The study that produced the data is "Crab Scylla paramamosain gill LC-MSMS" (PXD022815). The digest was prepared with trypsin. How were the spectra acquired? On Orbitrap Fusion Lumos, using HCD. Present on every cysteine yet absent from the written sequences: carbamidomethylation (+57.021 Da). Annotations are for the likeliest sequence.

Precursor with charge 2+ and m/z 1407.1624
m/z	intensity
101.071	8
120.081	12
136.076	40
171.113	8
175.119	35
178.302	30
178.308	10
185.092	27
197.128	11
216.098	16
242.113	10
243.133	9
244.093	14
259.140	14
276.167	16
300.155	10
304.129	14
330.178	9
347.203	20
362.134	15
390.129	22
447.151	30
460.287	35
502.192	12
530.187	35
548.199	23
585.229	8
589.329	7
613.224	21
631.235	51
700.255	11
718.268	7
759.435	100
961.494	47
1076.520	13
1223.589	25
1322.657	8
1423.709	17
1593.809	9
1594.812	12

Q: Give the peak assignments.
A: [(101.071, "immonium Q"), (120.081, "immonium F"), (136.076, "immonium Y"), (171.113, "int. GL"), (175.119, "y1"), (216.098, "int. SQ"), (243.133, "int. LE"), (244.093, "int. NE"), (259.140, "y2-NH3"), (276.167, "y2"), (300.155, "int. EGL"), (330.178, "y3-NH3"), (347.203, "y3"), (362.134, "a3"), (390.129, "b3"), (447.151, "b4"), (460.287, "y4"), (530.187, "b5-H2O"), (548.199, "b5"), (589.329, "y5"), (631.235, "b6-H2O"), (718.268, "b7-H2O"), (759.435, "y7"), (961.494, "y9"), (1076.520, "y10"), (1223.589, "y11"), (1322.657, "y12"), (1423.709, "y13"), (1593.809, "y15"), (1594.812, "y15 13C")]

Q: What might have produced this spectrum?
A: [Gln->pyro-Glu]-QDYGTTSQINEGLTVFDSDGLELATR [confident]

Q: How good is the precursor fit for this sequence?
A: m/z calculated: 1407.1592. Resulting error: +2.3 ppm.

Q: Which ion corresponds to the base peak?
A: The peak at m/z 759.435 belongs to y7, i.e. the last 7 residues (GLELATR), charge 1+.

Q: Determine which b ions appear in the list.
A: b3, b4 and b5.

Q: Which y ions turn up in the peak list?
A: y1, y2, y3, y4, y5, y7, y9, y10, y11, y12, y13 and y15.